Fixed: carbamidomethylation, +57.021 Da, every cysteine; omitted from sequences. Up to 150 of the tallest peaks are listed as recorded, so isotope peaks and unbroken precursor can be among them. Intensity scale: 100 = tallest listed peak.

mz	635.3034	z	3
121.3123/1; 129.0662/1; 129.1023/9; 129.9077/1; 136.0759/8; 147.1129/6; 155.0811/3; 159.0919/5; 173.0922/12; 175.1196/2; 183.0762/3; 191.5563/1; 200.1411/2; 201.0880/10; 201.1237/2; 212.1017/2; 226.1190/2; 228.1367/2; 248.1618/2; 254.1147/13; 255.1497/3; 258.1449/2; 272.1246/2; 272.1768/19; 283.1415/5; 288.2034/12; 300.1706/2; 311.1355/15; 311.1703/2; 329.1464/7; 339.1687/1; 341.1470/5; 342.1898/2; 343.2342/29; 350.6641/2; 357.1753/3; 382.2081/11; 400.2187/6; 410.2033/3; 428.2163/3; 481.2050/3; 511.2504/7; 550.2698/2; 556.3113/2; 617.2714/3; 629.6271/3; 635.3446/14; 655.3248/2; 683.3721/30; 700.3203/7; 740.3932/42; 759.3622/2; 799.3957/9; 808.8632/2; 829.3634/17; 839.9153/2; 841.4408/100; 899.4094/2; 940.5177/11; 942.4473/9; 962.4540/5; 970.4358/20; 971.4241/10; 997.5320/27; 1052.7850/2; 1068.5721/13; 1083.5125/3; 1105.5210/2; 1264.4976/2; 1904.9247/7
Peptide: KGQEINEYIECHDIR (90%)
PTMs: only the fixed ones
Chemical formula: C80H126N24O28S
Calculated mass: 1902.8894 Da
Explained intensity: 14%
Backbone bonds with an ion: 7 of 14
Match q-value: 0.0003
Taxon: Trichoplusia ni
What each peak is:
  136.0759 immonium Y
  175.1196 y1
  288.2034 y2
  350.6641 y5^2+
  556.3113 b5
  629.6271 precursor-NH3^3+
  700.3203 y5
  799.3957 b7
  808.8632 b13^2+
  829.3634 y6
  942.4473 y7
  962.4540 b8
  1105.5210 y8

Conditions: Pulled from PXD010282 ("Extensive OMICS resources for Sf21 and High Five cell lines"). The study covers Spodoptera frugiperda and Trichoplusia ni. Conditions of this sample: strain: High Five; material: cells; extract: tryptic peptides, high pH reversed-phase prefractionated; method: MaxQuant Andromeda peak list, HCD FTMS. Protease: trypsin. Peaks come from MaxQuant's processed lists, in which most multiply charged fragments are given as 1+.